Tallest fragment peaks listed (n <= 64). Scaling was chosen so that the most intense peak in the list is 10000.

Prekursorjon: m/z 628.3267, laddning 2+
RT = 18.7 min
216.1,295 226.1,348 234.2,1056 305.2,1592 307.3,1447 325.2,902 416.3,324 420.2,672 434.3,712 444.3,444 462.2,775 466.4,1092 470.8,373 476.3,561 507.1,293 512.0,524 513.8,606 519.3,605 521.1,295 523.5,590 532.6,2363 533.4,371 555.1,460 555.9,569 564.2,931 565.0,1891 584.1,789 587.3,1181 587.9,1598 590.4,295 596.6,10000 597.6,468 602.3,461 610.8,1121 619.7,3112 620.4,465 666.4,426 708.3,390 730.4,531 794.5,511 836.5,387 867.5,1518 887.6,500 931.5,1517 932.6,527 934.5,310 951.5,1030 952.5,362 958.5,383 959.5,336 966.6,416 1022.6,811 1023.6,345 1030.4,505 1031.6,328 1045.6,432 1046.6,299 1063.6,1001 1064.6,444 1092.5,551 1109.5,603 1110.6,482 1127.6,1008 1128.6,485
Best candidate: KPVHQM[+15.9949]VDASK, 99%
Molecular formula: C53H90N16O17S
Monoisotopic mass: 1254.6391 Da
Mass error: -0.2 ppm
Explained intensity: 39%
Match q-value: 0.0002
Precursor neutral mass: 1254.639 Da
Labelled peaks:
216.1,295 [y2-H2O] 226.1,348 [b2] 234.2,1056 [y2] 305.2,1592 [y3] 307.3,1447 [b3-H2O] 325.2,902 [?] 416.3,324 [?] 420.2,672 [y4] 434.3,712 [a4] 444.3,444 [b4-H2O] 462.2,775 [b4] 466.4,1092 [y8^2] 470.8,373 [?] 476.3,561 [?] 507.1,293 [?] 512.0,524 [?] 513.8,606 [?] 519.3,605 [y5] 521.1,295 [?] 523.5,590 [?] 532.6,2363 [?] 533.4,371 [?] 555.1,460 [?] 555.9,569 [?] 564.2,931 [y10^2] 565.0,1891 [?] 584.1,789 [?] 587.3,1181 [?] 587.9,1598 [?] 590.4,295 [b5] 596.6,10000 [?] 597.6,468 [?] 602.3,461 [?] 610.8,1121 [?] 619.7,3112 [parent-H2O^2] 620.4,465 [?] 666.4,426 [y6] 708.3,390 [?] 730.4,531 [?] 794.5,511 [y7] 836.5,387 [b7] 867.5,1518 [?] 887.6,500 [?] 931.5,1517 [y8] 932.6,527 [y8 isotope] 934.5,310 [b8-NH3] 951.5,1030 [b8] 952.5,362 [b8 isotope] 958.5,383 [?] 959.5,336 [?] 966.6,416 [?] 1022.6,811 [b9] 1023.6,345 [b9 isotope] 1030.4,505 [?] 1031.6,328 [?] 1045.6,432 [?] 1046.6,299 [?] 1063.6,1001 [?] 1064.6,444 [?] 1092.5,551 [b10-NH3] 1109.5,603 [?] 1110.6,482 [?] 1127.6,1008 [y10] 1128.6,485 [y10 isotope]

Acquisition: Recorded for this sample: organism: enrichment culture (Acetobacterium wieringae and Comamonas sp.); material: cells; medium: H2/bicarbonate minimal medium; treatment: isoprene; time: 10 days. Digestion protease: trypsin. The instrument in this experiment was Orbitrap Fusion Lumos; ions were fragmented by HCD. Fragment masses are of low resolution, good to about 0.5 m/z.